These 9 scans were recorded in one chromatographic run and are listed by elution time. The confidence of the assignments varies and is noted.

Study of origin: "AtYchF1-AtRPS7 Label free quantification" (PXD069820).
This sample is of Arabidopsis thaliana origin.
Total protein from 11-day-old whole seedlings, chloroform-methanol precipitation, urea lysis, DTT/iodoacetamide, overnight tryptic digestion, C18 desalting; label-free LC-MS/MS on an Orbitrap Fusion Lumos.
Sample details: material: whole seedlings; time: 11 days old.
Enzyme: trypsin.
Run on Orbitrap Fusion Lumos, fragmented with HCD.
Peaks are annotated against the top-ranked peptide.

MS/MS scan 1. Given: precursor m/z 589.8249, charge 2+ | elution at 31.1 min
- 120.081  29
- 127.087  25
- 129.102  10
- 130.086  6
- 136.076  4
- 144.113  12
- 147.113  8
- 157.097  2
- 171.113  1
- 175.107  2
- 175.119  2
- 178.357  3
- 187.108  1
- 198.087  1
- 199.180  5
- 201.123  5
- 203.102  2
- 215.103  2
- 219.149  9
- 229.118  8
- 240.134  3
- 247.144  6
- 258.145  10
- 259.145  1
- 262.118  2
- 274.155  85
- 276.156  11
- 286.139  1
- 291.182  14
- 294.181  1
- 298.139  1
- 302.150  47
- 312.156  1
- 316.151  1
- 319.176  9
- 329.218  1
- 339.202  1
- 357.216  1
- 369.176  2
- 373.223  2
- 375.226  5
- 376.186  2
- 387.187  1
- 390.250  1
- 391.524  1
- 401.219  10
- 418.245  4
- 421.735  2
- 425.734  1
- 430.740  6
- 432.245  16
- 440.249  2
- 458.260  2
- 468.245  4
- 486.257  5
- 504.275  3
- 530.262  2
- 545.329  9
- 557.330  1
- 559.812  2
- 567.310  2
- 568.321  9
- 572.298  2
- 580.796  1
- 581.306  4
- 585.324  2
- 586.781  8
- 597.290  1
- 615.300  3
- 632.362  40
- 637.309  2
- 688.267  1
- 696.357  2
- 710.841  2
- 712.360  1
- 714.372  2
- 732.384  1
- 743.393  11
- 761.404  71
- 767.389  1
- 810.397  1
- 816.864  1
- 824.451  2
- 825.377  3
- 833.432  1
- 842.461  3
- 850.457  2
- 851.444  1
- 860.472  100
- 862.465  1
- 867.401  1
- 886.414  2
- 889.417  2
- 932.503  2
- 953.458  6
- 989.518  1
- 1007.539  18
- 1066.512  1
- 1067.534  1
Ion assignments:
147.113 y1 +K
276.156 y2 +E
375.226 y3 +V
432.245 y4 +G
545.329 y5 +L
632.362 y6 +S
761.404 y7 +E
860.472 y8 +V
430.740 y8++
1007.539 y9 +F
504.275 y9++
319.176 b2 +K[Carbamyl]F
418.245 b3 +V
129.102 y1-H2O
130.086 y1-NH3
258.145 y2-H2O
357.216 y3-H2O
743.393 y7-H2O
842.461 y8-H2O
421.735 y8-H2O++
302.150 b2-NH3
401.219 b3-NH3
530.262 b4-NH3
144.113 a1
291.182 a2
390.250 a3
581.306 p-NH3++
157.097 int(GV)
171.113 int(LG)
201.123 int(SL)
219.149 int(FV-CO)
229.118 int(VE)
247.144 int(FV)
286.139 int(GVE)
298.139 int(VES-H2O)
316.151 int(VES)
376.186 int(FVE)
387.187 int(ESLG)
120.081 F immonium
Candidate: K[Carbamyl]FVESLGVEK (90%)
Formula: C53H87N13O17

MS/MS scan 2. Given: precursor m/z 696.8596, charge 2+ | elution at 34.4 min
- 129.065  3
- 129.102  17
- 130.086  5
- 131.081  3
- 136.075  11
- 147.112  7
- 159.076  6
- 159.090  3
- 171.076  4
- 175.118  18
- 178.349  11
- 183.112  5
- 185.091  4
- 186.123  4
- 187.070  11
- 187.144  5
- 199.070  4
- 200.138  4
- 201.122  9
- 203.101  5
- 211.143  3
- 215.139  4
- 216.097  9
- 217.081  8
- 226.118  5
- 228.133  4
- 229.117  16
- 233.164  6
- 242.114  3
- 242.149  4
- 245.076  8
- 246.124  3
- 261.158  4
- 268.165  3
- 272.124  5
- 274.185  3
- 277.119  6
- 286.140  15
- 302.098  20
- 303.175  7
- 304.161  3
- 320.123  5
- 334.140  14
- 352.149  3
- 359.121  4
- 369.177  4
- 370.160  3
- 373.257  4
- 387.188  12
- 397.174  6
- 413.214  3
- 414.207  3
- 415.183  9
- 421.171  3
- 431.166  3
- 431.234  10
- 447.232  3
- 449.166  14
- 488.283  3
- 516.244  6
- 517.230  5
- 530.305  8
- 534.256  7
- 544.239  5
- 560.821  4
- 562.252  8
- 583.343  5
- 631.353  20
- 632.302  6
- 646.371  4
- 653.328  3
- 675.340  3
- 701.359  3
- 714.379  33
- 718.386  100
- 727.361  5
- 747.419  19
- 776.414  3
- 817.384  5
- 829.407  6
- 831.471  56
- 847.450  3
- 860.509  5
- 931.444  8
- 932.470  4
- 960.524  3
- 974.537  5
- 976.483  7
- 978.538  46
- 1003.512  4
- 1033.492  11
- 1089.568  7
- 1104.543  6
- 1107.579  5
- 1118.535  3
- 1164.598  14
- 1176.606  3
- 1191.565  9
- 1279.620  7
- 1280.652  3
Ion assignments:
175.118 y1 +R
303.175 y2 +Q
431.234 y3 +Q
530.305 y4 +V
631.353 y5 +T
718.386 y6 +S
831.471 y7 +I
978.538 y8 +F
1107.579 y9 +E
1164.598 y10 +G
1279.620 y11 +D
229.117 b2 +LD
286.140 b3 +G
415.183 b4 +E
562.252 b5 +F
675.340 b6 +I
414.207 y3-NH3
701.359 y6-NH3
960.524 y8-H2O
1089.568 y9-H2O
397.174 b4-H2O
544.239 b5-H2O
201.122 a2
387.188 a4
534.256 a5
159.076 int(GE-CO)
187.070 int(GE)
200.138 int(VQ-CO)
228.133 int(VQ)
233.164 int(FI-CO)
261.158 int(FI)
277.119 int(EF)
302.098 int(DGE)
334.140 int(GEF)
449.166 int(DGEF)
Candidate: LDGEFISTVQQR (99%)
Formula: C60H97N17O21

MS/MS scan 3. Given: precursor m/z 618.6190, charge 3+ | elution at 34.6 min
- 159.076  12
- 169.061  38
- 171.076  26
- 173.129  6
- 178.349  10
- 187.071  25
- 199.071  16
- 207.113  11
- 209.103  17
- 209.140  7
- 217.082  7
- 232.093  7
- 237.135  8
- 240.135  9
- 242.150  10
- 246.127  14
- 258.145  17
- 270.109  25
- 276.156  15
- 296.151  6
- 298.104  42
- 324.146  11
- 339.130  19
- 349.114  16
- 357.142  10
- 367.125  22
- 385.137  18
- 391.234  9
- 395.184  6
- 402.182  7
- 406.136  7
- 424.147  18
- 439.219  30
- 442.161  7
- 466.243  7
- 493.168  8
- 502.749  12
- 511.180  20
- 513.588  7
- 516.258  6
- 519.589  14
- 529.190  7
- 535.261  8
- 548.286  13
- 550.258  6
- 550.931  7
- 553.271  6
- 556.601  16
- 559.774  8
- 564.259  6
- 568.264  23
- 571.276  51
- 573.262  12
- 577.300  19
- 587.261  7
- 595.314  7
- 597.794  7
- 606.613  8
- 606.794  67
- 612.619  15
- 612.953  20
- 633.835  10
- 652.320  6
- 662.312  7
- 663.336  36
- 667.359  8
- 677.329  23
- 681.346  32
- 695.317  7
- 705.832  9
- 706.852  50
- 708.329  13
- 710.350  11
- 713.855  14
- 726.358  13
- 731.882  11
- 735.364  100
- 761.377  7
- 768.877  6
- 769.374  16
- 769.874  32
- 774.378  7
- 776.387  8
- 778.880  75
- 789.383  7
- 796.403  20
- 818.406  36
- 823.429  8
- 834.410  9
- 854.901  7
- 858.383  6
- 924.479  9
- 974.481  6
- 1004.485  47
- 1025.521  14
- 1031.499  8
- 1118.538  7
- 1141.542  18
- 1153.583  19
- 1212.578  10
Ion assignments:
276.156 y2 +EK
439.219 y3 +Y
568.264 y4 +E
681.346 y5 +L
818.406 y6 +H
1004.485 y7 +W
502.749 y7++
1141.542 y8 +H
571.276 y8++
1212.578 y9 +A
606.794 y9++
663.336 y10++ +I
706.852 y11++ +S
735.364 y12++ +G
778.880 y13++ +S
519.589 y13+++
169.061 b2 +Q[Ammonia-loss]G
298.104 b3 +E
385.137 b4 +S
442.161 b5 +G
529.190 b6 +S
587.261 b11++
258.145 y2-H2O
597.794 y9-H2O++
726.358 y12-H2O++
769.874 y13-H2O++
367.125 b4-H2O
424.147 b5-H2O
511.180 b6-H2O
270.109 a3
357.142 a4
612.619 p-H2O+++
159.076 int(GE-CO)
187.071 int(GE)
199.071 int(ES-H2O)
209.103 int(AH)
217.082 int(ES)
232.093 int(SGS)
296.151 int(HW-CO)
324.146 int(HW)
395.184 int(AHW)
612.953 p-H2O+++ 13C
Candidate: Q[Ammonia-loss]GESGSIAHWHLEYEK (70%); something else (30%)

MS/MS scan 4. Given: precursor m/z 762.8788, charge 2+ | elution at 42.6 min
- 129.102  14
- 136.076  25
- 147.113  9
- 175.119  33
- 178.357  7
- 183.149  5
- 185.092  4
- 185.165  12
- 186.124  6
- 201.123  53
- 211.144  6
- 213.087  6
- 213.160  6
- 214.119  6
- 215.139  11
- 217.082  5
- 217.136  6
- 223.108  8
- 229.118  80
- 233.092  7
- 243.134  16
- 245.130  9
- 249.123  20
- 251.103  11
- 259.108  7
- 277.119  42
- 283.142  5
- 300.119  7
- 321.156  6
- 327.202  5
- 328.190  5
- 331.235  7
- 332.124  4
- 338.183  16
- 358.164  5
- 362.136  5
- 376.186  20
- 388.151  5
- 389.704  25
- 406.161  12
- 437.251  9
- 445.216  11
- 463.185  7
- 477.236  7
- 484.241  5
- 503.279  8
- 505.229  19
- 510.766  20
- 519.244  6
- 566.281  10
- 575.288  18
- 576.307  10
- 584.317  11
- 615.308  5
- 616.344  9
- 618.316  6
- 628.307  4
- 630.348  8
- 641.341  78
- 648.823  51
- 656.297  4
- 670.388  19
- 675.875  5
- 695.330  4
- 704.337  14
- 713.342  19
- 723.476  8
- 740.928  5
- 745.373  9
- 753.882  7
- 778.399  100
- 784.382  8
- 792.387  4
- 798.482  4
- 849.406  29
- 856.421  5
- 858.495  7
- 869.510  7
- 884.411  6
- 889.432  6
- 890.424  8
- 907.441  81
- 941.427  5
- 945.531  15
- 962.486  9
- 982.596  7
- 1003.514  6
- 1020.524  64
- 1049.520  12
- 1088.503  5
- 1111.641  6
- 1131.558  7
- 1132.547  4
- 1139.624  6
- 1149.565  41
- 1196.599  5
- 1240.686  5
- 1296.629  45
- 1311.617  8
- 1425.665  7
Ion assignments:
175.119 y1 +R
338.183 y2 +Y
437.251 y3 +V
584.317 y4 +F
641.341 y5 +G
778.399 y6 +H
389.704 y6++
907.441 y7 +E
1020.524 y8 +L
510.766 y8++
1149.565 y9 +E
575.288 y9++
1296.629 y10 +F
648.823 y10++
1425.665 y11 +E
713.342 y11++
229.118 b2 +VE
376.186 b3 +F
505.229 b4 +E
618.316 b5 +L
884.411 b7 +EH
941.427 b8 +G
1088.503 b9 +F
321.156 y2-NH3
889.432 y7-H2O
445.216 y7-H2O++
1131.558 y9-H2O
1132.547 y9-NH3
566.281 y9-H2O++
704.337 y11-H2O++
201.123 a2
477.236 a4
856.421 a7
215.139 int(EL-CO)
243.134 int(EL)
249.123 int(EF-CO)
259.108 int(EF-H2O)
277.119 int(EF)
388.151 int(EFE-H2O)
406.161 int(EFE)
519.244 int(EFEL)
136.076 Y immonium
Candidate: VEFELEHGFVYR (99%)
Formula: C72H101N17O20

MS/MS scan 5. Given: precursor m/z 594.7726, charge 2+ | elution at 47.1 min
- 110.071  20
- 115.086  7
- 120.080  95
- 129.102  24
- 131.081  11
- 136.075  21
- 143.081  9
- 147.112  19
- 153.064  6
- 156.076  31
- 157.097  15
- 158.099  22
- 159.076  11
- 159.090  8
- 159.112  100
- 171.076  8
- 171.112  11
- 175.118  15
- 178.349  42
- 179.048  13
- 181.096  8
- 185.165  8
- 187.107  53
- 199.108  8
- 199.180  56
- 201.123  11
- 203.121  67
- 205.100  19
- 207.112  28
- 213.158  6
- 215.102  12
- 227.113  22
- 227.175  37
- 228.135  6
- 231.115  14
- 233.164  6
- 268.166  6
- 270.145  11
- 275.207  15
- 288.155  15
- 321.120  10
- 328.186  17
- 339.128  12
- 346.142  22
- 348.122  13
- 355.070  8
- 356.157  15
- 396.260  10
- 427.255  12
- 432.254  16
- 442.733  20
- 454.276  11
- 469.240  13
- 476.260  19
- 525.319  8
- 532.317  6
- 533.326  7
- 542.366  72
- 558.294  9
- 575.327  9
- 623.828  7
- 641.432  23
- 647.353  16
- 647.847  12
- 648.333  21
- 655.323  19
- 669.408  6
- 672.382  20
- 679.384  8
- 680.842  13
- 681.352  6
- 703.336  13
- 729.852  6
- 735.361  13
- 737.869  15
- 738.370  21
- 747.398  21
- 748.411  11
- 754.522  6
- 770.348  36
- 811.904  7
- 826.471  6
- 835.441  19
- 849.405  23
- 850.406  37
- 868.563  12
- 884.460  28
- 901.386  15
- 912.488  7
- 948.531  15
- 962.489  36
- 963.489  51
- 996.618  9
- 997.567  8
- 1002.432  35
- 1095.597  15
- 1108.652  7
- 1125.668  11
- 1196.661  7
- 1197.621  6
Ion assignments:
156.076 y1 +H
227.113 y2 +A
356.157 y3 +E
469.240 y4 +L
655.323 y5 +W
770.348 y6 +D
901.386 y7 +M
1002.432 y8 +T
187.107 b2 +SV
288.155 b3 +T
270.145 b3-H2O
159.112 a2
348.122 int(TMD)
110.071 H immonium
159.090 W immonium
Candidate: SVTMDWLEAH (99%)
Formula: C52H77N13O17S

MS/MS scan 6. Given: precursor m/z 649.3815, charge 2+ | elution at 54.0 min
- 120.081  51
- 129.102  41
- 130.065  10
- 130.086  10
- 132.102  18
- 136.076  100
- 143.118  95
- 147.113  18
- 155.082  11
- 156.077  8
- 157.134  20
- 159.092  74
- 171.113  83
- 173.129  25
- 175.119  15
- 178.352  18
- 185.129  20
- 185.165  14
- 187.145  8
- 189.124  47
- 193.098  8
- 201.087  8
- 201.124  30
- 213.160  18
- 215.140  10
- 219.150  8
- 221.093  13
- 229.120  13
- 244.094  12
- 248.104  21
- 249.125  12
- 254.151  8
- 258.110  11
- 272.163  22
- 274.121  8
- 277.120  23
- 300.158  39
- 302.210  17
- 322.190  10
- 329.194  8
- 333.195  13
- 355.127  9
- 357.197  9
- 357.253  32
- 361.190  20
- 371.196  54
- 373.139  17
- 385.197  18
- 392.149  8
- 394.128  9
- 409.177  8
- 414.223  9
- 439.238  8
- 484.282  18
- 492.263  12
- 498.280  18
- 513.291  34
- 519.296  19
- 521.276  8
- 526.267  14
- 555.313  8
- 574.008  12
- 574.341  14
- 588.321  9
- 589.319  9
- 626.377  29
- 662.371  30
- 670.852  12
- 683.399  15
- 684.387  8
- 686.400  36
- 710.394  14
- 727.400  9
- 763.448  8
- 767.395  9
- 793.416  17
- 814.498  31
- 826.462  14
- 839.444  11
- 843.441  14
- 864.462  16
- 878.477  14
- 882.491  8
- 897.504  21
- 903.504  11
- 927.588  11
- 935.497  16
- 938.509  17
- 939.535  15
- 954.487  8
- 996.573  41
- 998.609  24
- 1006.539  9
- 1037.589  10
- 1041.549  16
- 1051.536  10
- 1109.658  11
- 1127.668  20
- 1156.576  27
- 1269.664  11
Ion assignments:
132.102 y1 +L
189.124 y2 +G
302.210 y3 +L
686.400 y7
814.498 y8 +K
927.588 y9 +I
998.609 y10 +A
1127.668 y11 +E
171.113 b2 +AV
300.158 b3 +E
371.196 b4 +A
484.282 b5 +I
897.504 b9
996.573 b10 +V
1109.658 b11 +L
555.313 b11++
143.118 a2
272.163 a3
385.197 int(PGMV)
414.223 int(KPGM)
498.280 int(PGMVL)
Candidate: AVEAIKPGMVLGL (99%)
Formula: C59H104N14O16S

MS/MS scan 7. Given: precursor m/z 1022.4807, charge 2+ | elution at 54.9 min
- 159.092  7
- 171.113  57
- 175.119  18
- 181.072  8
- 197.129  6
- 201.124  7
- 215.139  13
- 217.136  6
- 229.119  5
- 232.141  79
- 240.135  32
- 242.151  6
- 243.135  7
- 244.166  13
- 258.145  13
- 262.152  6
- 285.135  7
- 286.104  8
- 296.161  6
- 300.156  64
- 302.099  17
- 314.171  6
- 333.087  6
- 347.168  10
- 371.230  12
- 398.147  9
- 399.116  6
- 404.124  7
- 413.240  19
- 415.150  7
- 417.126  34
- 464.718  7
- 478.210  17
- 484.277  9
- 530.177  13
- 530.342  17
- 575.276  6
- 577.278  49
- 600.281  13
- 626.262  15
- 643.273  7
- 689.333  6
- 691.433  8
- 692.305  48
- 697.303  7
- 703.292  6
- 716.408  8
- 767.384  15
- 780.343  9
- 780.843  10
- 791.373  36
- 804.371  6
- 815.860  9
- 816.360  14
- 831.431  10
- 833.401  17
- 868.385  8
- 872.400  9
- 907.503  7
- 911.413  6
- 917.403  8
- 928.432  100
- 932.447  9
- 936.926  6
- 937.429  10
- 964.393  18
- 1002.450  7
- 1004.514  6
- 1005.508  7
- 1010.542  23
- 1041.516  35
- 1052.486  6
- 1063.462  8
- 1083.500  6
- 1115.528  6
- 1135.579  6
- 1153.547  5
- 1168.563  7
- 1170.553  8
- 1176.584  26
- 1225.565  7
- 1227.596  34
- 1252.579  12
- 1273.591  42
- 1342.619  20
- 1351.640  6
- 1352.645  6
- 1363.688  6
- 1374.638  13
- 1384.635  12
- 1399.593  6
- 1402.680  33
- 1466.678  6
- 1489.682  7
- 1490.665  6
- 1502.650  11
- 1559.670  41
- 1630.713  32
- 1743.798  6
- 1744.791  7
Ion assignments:
175.119 y1 +R
232.141 y2 +G
347.168 y3 +D
478.210 y4 +M
577.278 y5 +V
692.305 y6 +D
791.373 y7 +V
928.432 y8 +H
1041.516 y9 +I
1227.596 y10 +W
1342.619 y11 +D
1502.650 y12 +C[Carbamidomethyl]
1559.670 y13 +G
780.343 y13++
1630.713 y14 +A
815.860 y14++
1743.798 y15 +L
872.400 y15++
936.926 y16++ +E
171.113 b2 +AV
300.156 b3 +E
413.240 b4 +L
484.277 b5 +A
816.360 b8 +GC[Carbamidomethyl]D
1115.528 b10 +WI
1252.579 b11 +H
1351.640 b12 +V
1466.678 b13 +D
911.413 y8-NH3
201.124 int(VE-CO)
215.139 int(EL-CO)
229.119 int(VE)
242.151 int(LAG)
243.135 int(EL)
296.161 int(ELA-H2O)
314.171 int(ELA)
333.087 int(GC[Carbamidomethyl]D)
404.124 int(AGC[Carbamidomethyl]D)
159.092 W immonium
780.843 y13++ 13C
937.429 y16++ 13C
1352.645 b12 13C
1744.791 y15 13C
Candidate: AVELAGC[Carbamidomethyl]DWIHVDVMDGR as its M+1 isotope (99%)
Formula: C87H135N25O28S2; Taxon: Arabidopsis thaliana

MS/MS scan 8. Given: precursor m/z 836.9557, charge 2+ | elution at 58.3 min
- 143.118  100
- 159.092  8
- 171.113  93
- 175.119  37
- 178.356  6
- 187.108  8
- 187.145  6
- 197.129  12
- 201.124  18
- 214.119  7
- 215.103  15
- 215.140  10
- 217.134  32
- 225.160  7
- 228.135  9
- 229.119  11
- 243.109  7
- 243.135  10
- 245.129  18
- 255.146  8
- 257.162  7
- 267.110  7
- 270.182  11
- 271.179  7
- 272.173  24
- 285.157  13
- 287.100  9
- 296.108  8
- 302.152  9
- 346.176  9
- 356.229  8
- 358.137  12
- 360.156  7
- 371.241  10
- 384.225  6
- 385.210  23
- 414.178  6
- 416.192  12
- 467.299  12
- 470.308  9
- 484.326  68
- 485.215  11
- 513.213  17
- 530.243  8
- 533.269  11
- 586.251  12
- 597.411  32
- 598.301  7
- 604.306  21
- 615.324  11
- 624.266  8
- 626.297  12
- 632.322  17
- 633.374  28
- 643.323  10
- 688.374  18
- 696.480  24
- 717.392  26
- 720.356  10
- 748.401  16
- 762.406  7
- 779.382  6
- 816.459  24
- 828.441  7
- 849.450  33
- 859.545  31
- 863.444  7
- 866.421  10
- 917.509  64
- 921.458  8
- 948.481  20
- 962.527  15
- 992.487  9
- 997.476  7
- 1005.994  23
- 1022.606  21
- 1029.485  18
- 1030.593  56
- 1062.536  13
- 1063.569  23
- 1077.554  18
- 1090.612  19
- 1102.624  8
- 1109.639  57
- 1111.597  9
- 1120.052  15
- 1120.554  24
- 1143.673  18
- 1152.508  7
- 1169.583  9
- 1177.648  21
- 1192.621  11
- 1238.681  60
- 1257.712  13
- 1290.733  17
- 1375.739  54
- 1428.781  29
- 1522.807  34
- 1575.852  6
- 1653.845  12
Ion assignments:
175.119 y1 +R
533.269 y5
604.306 y6 +A
717.392 y7 +I
816.459 y8 +V
917.509 y9 +T
1030.593 y10 +L
1143.673 y11 +L
1257.712 y12 +N
1428.781 y14 +GN
1575.852 y15 +F
245.129 b2 +PF
302.152 b3 +G
416.192 b4 +N
530.243 b5 +N
643.323 b6 +L
513.213 b5-NH3
626.297 b6-NH3
217.134 a2
615.324 a6
828.441 p-NH3++
Candidate: PFGNNLLTVIAGTAER (99%)
Formula: C74H121N21O23

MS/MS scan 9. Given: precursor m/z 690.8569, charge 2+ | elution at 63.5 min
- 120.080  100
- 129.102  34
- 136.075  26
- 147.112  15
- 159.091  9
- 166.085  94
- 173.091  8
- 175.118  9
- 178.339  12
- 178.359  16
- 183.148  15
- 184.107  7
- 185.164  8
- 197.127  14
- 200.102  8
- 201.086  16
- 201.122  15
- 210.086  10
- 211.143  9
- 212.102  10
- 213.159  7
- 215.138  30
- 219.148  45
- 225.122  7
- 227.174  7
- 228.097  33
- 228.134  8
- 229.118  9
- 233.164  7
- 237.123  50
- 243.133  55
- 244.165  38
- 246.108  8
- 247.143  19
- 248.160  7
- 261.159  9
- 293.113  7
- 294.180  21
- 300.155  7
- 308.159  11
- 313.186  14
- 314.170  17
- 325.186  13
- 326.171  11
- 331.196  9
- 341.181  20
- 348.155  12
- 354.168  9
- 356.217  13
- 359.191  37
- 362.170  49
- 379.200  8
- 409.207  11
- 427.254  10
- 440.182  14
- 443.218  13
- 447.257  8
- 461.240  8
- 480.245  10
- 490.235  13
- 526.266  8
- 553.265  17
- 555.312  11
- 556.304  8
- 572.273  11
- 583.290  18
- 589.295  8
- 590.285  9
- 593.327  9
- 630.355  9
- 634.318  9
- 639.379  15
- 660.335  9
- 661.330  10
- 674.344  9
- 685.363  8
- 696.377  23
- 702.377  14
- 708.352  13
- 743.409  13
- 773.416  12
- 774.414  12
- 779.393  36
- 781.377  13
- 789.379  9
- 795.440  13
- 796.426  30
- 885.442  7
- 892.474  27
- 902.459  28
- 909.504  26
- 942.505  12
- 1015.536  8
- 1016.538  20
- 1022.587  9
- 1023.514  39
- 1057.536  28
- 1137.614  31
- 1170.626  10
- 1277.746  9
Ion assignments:
166.085 y1 +F
237.123 y2 +A
243.133 b2 +LE
356.217 b3 +L
427.254 b4 +A
555.312 b5 +Q
702.377 b6 +F
773.416 b7 +A
902.459 b8 +E
1015.536 b9 +L
348.155 y3-H2O
461.240 y4-H2O
590.285 y5-H2O
225.122 b2-H2O
215.138 a2
313.186 int(LAQ)
314.170 int(ELA)
120.080 F immonium
Candidate: LELAQFAELEAF (99%)
Formula: C65H97N13O20; Taxon: Arabidopsis thaliana